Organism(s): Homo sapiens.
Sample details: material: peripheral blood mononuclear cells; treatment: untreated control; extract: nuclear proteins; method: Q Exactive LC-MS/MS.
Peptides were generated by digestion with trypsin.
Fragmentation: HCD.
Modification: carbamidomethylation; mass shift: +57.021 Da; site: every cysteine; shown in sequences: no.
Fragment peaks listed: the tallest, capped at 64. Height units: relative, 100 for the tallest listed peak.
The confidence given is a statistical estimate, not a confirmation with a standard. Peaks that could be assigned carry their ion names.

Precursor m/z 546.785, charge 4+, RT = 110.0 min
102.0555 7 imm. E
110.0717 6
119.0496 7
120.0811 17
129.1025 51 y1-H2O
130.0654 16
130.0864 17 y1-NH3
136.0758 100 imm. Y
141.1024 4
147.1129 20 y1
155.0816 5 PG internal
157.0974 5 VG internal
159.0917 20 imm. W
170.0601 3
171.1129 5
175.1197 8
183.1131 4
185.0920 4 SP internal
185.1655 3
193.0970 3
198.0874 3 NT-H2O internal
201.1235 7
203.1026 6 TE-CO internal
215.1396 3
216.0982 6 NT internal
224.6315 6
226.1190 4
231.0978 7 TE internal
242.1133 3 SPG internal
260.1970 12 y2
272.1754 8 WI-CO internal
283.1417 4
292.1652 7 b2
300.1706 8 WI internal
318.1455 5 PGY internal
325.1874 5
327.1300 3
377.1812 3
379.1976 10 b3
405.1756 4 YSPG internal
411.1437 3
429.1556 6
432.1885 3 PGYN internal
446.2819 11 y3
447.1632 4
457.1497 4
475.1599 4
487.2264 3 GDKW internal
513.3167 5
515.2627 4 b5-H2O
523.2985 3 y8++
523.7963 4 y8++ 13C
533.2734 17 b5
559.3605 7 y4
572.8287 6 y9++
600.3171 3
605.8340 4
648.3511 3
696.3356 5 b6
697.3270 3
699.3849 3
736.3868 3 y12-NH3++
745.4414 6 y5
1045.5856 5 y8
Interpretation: KYSPGYNTEVGDKWIWLK (99%)
Calculated monoisotopic mass: 2183.1051 Da
Matched intensity: 72%
Bonds covered: 11 of 17
From protein: NADH dehydrogenase [ubiquinone] 1 alpha subcomplex subunit 10, mitochondrial (NDUFA10, O95299)
Position in protein: 338-355
Taxon: Homo sapiens
Neutral mass: 2183.111 Da
Stretches of unproven order: K1-Y2, P4-G5, N7-E9, G11-K13